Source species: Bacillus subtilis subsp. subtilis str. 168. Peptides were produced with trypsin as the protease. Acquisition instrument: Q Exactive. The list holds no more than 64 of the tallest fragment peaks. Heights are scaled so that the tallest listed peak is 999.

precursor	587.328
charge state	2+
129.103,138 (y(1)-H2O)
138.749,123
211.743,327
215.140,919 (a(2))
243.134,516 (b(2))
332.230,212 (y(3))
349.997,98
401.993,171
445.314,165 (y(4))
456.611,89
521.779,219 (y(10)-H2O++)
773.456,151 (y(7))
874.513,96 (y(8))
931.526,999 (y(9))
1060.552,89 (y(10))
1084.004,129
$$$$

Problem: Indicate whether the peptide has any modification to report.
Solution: No modification to report.

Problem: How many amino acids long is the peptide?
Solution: Peptide length = 11 residues.

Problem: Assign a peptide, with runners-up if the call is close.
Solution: LEGTNVDLGKK (almost certain, 99%)

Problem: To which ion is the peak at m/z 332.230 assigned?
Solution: m/z: 332.230 | Ion: y(3) | Description: the last 3 residues (GKK), charge 1+

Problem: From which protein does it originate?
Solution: Succinate--CoA ligase [ADP-forming] subunit beta (sucC, P80886), residues 349 to 359.

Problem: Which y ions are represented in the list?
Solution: y3, y4, y7, y8, y9 and y10.

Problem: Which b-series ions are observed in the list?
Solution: b2.